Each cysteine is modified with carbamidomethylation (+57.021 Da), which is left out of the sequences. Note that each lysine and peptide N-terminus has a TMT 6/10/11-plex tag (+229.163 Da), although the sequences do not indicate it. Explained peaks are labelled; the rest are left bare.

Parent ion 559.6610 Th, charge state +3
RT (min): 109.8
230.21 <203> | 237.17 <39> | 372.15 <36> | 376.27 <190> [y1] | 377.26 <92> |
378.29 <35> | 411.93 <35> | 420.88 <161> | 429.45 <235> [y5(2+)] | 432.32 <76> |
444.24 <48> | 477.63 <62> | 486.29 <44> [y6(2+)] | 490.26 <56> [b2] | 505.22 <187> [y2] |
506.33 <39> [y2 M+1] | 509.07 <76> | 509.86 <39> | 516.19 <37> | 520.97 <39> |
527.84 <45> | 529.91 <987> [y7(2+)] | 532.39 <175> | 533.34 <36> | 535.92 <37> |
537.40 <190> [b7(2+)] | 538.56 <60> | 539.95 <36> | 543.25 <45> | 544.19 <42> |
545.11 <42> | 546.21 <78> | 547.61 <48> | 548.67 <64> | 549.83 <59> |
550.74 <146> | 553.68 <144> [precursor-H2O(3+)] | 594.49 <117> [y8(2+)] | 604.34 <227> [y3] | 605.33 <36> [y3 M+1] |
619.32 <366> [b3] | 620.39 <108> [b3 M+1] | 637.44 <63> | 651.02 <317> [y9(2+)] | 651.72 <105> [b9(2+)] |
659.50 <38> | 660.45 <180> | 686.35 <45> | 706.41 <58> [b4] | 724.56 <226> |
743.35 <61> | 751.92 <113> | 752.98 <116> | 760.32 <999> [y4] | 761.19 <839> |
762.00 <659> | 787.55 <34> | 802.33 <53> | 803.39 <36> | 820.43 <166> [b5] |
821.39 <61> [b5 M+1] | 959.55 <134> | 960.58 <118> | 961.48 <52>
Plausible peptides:
#1 FLESNPRVEK 99%
Mods: only the fixed ones; Molecular formula: C70[13C]8H127N17[15N]2O21; Monoisotopic mass: 1675.9663 Da; Precursor error: -3.1 ppm; Intensity explained: 50%; Bond coverage: 9 of 9; From protein: Cystathionine gamma-lyase (Cth, P18757); Precursor neutral mass: 1675.961 Da; Order not shown by the fragments: none

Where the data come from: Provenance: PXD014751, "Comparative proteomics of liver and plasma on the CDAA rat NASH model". The sample material stems from Rattus norvegicus. Rats were fed a choline-deficient L-amino acid-defined (CDAA) diet with cholesterol to induce NASH or a choline-supplemented (CSAA) control diet, and liver and plasma were profiled by TMT proteomics at 12 weeks to find fibrosis-predictive plasma biomarkers. Healthy and diseased animals were distributed equally across TMT plexes, and the results were integrated with liver RNA-Seq and histology. Sample conditions: strain: Han Wistar (RjHan:WI); time: 12 weeks on diet; diet: CDAA and CSAA animals mixed in one TMT plex. Digestion of the proteins employed trypsin. The peptide ions were fragmented by CID; the mass spectrometer was Orbitrap Fusion Lumos. Expect fragment mass errors of up to 0.5 m/z.